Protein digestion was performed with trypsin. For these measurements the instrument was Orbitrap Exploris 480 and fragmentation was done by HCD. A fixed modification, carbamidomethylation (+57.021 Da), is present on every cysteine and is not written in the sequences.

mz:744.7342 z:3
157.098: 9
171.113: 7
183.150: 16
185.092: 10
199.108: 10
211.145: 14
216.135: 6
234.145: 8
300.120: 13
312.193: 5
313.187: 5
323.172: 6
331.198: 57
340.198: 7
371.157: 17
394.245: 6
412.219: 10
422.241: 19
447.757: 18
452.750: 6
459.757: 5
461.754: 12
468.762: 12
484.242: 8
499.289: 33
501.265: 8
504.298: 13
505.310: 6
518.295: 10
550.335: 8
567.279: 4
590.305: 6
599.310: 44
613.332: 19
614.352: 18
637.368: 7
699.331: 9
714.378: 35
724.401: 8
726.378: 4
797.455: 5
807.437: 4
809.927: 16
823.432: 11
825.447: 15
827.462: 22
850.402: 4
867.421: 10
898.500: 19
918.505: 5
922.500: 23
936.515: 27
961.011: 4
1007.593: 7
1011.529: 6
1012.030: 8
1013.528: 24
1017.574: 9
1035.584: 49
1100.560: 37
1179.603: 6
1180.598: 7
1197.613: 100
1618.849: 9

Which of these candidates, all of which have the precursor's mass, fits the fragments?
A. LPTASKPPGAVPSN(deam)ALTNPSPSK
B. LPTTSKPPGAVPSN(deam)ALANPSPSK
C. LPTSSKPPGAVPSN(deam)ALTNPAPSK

C. How many b and y ions does each candidate match? 7 for A, 6 for B and 22 for C.

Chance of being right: 99%
Assignments: 1197.61 y(12) | 331.20 y(3) | 1035.58 b(11) | 599.31 y(12)(2+) | 1100.56 y(11) | 714.38 y(7) | 499.29 y(5) | 936.52 b(10) | 1013.53 y(10) | 827.46 y(8) | 422.24 int PPGAV | 898.50 y(9) | 613.33 y(6) | 614.35 b(6) | 371.16 int PSN(deam)A | 183.15 a(2) | 809.93 y(17)(2+) | 211.15 b(2) | 300.12 int PSN(deam) | 468.76 b(10)(2+) | 185.09 int PS | 518.30 b(11)(2+) | 199.11 int PT | 1017.57 b(11)-H2O | 157.10 y(3)-H2O(2+) | 1618.85 y(17) | 484.24 int PSN(deam)AL | 501.27 int PTSSK | 234.15 y(2) | 1012.03 y(21)(2+) iso1 | 171.11 int AV | 1180.60 y(12)-H2O iso1 | 1007.59 a(11) | 1179.60 y(12)-H2O | 1011.53 y(21)(2+) | 323.17 int PPGA | 216.14 y(2)-H2O | 590.31 y(12)-H2O(2+) | 313.19 y(3)-H2O | 918.51 b(10)-H2O | 312.19 b(3) | 459.76 b(10)-H2O(2+) | 961.01 y(20)(2+)